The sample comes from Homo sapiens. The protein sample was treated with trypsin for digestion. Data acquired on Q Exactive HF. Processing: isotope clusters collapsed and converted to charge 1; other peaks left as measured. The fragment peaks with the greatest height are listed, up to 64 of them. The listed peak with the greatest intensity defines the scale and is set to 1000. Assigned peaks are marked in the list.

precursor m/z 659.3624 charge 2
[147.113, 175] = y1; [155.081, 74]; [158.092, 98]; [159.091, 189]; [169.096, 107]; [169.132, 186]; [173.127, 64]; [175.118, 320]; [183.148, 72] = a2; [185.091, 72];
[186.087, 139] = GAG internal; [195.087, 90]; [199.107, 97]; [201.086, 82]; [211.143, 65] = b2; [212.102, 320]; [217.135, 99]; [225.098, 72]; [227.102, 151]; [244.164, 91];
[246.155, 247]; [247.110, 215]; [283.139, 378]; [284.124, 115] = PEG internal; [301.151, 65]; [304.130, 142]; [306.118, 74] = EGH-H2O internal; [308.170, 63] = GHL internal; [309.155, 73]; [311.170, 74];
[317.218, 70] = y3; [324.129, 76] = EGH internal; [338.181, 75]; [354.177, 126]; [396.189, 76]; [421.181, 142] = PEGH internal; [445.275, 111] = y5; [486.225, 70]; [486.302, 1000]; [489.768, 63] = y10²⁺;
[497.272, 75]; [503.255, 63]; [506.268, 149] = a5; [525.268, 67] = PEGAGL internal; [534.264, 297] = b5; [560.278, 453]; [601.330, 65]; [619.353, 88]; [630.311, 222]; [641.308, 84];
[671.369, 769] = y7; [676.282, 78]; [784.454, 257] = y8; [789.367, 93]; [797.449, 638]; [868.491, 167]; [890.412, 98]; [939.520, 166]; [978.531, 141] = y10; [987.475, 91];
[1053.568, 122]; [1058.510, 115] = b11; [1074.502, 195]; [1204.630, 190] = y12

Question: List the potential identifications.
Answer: LPEGHLPEGAGLK
Confidence: firm

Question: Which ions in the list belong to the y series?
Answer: y1, y3, y5, y7, y8, y10 and y12.

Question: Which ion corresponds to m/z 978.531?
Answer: The peak at m/z 978.531 is assigned to y10, which represents the last 10 residues (GHLPEGAGLK), charge 1+.

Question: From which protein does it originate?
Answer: Protein AHNAK2 (AHNAK2, Q8IVF2), residues 1066 to 1078.